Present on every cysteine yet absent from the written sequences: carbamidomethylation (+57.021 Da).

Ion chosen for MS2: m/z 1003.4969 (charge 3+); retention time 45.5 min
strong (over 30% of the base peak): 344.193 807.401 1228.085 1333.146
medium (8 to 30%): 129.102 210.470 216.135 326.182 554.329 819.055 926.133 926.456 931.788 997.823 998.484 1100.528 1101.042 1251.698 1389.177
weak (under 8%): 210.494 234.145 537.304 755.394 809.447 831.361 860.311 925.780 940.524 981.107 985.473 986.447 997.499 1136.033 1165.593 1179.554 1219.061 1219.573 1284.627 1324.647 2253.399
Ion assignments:
129.102 → y(1)-H2O
216.135 → b(2)
234.145 → y(2)
326.182 → b(3)-H2O
344.193 → b(3)
537.304 → b(5)-NH3
554.329 → b(5)
809.447 → b(8)
931.788 → y(25)+++
997.499 → precursor-H2O+++
997.823 → precursor-NH3+++
1100.528 → y(19)++
1136.033 → y(20)++
1179.554 → y(21)++
1219.061 → y(22)-H2O++
1219.573 → y(22)-NH3++
1228.085 → y(22)++
1284.627 → y(23)++
1324.647 → y(24)-NH3++
1333.146 → y(24)++
Call: SKQPLPSAPENNPEEELASKQKNEESK
Conf.: highly likely, 90%
Mods: none
Calculated mass: 3007.4734 Da
Error: -1.5 ppm
Explained intensity: 66%
Backbone bonds with an ion: 8 of 26
Stretches of unproven order: S1-K2, P9-E25, S26-K27

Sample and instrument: The sample analysed here came from Homo sapiens. Digestion enzyme: trypsin. Which fragmentation method? HCD.